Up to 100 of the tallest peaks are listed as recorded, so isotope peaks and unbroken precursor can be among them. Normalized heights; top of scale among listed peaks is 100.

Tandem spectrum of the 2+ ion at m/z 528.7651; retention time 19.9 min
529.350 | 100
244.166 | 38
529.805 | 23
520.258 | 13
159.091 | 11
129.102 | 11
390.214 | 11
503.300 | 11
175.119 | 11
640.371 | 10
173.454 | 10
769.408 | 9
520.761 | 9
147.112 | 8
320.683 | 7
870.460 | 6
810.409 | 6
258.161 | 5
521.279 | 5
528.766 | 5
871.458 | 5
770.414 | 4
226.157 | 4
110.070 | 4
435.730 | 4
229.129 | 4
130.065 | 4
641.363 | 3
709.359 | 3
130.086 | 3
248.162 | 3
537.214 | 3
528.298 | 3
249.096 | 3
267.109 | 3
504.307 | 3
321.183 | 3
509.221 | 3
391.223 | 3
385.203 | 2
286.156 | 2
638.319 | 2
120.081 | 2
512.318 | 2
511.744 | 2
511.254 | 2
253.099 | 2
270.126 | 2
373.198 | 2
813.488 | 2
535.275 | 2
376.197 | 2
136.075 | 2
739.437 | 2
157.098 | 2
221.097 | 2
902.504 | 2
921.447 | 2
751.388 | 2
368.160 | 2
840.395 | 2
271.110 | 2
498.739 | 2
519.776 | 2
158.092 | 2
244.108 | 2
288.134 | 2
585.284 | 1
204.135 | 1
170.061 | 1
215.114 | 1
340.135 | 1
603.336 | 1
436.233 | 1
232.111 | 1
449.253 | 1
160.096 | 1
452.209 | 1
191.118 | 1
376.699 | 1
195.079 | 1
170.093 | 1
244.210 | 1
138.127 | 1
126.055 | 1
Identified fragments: 175.119: y1 +R | 390.214: y3 +TN | 503.300: y4 +I | 640.371: y5 +H | 320.683: y5 2+ | 769.408: y6 +E | 385.203: y6 2+ | 870.460: y7 +T | 435.730: y7 2+ | 288.134: b2 +WT | 158.092: y1-NH3 | 751.388: y6-H2O | 376.197: y6-H2O 2+ | 270.126: b2-H2O | 520.258: parent-NH3 2+ | 368.160: int. TEH | 110.070: imm. H | 159.091: imm. W | 160.096: imm. W isotope | 321.183: y5 2+ isotope | 376.699: y6-H2O 2+ isotope | 436.233: y7 2+ isotope | 504.307: y4 isotope | 520.761: parent-NH3 2+ isotope | 770.414: y6 isotope | 871.458: y7 isotope
Candidate: WTEHITNR - near certain
Mods: none
Molecular formula: C46H69N15O14
Precursor error: +0.8 ppm
Share of listed intensity explained: 30%
Bonds covered: 6 of 7
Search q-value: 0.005
Protein: Heptosyltransferase (HMPREF0397_0426, D5RB41)
Position in protein: 174-181
Organism: Fusobacterium nucleatum
Residues whose order the peaks leave open: T6-N7

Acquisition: The sample analysed here came from Fusobacterium nucleatum subsp. nucleatum ATCC 23726. Experimental condition: strain: ATCC 23726. The proteins were cleaved with trypsin. Spectra from Orbitrap Fusion, fragmentation method HCD.